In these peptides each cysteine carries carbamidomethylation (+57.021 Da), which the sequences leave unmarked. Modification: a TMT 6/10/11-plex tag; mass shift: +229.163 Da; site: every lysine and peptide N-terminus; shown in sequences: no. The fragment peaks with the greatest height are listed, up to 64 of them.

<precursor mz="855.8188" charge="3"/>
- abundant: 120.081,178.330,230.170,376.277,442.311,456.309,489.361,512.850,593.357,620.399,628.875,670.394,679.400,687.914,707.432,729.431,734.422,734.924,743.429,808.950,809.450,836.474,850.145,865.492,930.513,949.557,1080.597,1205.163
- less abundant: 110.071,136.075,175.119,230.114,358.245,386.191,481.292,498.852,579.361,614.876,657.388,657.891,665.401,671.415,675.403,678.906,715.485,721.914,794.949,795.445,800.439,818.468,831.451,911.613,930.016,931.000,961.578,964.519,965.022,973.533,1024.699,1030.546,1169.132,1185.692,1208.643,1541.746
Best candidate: AGKPVICATQ(+0.98)MLESMIK
Reliability: very low, 25%
Precursor neutral mass: 2564.435 Da
Marked peaks: 230.170 is whole tag; 358.245 is b3++; 376.277 is y1+; 456.309 is b5++; 489.361 is y2+; 512.850 is b6++; 620.399 is y3+; 670.394 is b9-NH3++; 678.906 is b9++; 707.432 is y4+; 715.485 is b3+; 734.422 is b10-H2O++; 734.924 is b10-NH3++; 743.429 is b10++; 800.439 is b11-NH3++; 808.950 is b11++; 809.450 is b11++ 13C; 818.468 is y5-H2O+; 836.474 is y5+; 850.145 is prec-NH3+++; 865.492 is b12++; 911.613 is b5+; 930.016 is b13++; 930.513 is b13++ 13C; 949.557 is y6+; 964.519 is b14-H2O++; 965.022 is b14-NH3++; 973.533 is b14++; 1024.699 is b6+; 1030.546 is b15-NH3++; 1080.597 is y7+; 1541.746 is y11+

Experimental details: Organism(s): Homo sapiens. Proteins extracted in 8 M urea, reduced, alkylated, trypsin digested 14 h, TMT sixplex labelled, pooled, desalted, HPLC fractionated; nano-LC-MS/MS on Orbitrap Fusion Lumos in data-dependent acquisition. The sample: material: cultured cells. Peptides were produced with trypsin as the protease. The fragmentation method was HCD, and the measurements were made on Orbitrap Fusion Lumos.